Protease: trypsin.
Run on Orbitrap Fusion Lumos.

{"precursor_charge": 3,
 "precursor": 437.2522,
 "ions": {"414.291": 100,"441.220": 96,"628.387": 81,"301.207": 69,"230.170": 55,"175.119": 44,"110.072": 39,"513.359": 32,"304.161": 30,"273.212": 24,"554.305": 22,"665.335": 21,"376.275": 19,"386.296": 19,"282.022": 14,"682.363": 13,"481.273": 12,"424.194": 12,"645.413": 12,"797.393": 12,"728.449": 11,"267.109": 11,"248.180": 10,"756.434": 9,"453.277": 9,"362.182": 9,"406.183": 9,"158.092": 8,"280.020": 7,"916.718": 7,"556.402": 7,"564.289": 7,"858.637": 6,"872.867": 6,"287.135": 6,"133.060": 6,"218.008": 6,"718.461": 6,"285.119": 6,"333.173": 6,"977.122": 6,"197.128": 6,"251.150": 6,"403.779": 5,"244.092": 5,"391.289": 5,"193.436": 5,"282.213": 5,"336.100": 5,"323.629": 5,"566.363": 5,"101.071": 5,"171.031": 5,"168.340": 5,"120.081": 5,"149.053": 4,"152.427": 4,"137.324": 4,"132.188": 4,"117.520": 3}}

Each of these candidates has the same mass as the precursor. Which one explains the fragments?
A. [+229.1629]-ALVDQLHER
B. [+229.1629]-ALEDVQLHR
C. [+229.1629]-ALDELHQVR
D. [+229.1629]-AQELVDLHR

A. Looking at matched b and y ions, we get 10 for A, 3 for B, 3 for C and 2 for D.

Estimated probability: 99%
Peaks accounted for: 414.291 -> b(2), 441.220 -> y(3), 628.387 -> b(4), 301.207 -> b(1), 230.170 -> intact tag, 175.119 -> y(1), 110.072 -> immonium H, 513.359 -> b(3), 304.161 -> y(2), 273.212 -> a(1), 554.305 -> y(4), 665.335 -> y(5)-NH3, 386.296 -> a(2), 682.363 -> y(5), 424.194 -> y(3)-NH3, 797.393 -> y(6), 267.109 -> int(HE), 158.092 -> y(1)-NH3, 287.135 -> y(2)-NH3, 333.173 -> y(5)-NH3^2, 251.150 -> int(LH), 244.092 -> int(DQ), 101.071 -> immonium Q